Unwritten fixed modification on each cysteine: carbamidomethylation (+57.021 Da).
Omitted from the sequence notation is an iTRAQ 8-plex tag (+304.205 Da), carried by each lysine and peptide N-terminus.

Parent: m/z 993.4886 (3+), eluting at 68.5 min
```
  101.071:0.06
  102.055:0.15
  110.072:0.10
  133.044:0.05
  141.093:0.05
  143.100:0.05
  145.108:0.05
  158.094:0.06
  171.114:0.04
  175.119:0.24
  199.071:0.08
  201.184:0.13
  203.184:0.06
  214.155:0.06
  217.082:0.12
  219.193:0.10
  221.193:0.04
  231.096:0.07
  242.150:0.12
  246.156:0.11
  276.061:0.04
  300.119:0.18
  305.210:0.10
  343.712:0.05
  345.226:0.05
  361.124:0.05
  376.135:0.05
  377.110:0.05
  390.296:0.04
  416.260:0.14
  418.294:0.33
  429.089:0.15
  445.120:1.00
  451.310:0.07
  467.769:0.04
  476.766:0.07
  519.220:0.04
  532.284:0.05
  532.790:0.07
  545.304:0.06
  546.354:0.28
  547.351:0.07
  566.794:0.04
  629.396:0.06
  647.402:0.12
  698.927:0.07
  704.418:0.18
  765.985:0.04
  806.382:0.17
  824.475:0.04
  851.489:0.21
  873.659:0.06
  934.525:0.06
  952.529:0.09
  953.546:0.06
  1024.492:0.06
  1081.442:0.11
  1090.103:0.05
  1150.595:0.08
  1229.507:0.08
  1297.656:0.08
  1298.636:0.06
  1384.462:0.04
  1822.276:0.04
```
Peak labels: y1 (175.119), y2 (246.156), y3 (345.226), y4 (416.260), y5 (545.304), y7 (806.382), y9 (1081.442), b1 (418.294), b2 (546.354), b3 (647.402), b4 (704.418), b5 (851.489), b6 (952.529), b9 (1297.656), y1-NH3 (158.094), b3-H2O (629.396), b6-H2O (934.525), b8-H2O (1150.595), a1 (390.296), internal AVA (242.150), internal CDT (377.110), Imm-Q (101.071), Imm-E (102.055), Imm-C(cam) (133.044), intact tag (305.210), b2 M+1 (547.351), b6 M+1 (953.546)
Best hit: LQTGFTESEVLQIFCDTCEAVAR - 0.99
Chemical formula: C121[13C]7H204N33[15N]O43S2 | Calculated monoisotopic mass: 2977.4468 Da | Intensity explained: 48% | Backbone bonds with an ion: 14 of 22 | Residues whose order the peaks leave open: E7-E9, V10-F14, C15-D16, T17-C18

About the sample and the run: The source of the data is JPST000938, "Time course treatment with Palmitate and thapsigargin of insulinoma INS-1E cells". The sample material stems from Rattus rattus. Sample conditions: material: INS-1E insulinoma cells; strain: INS-1E. Enzyme: trypsin. Instrument used: LTQ Orbitrap Velos. Fragmentation used: HCD.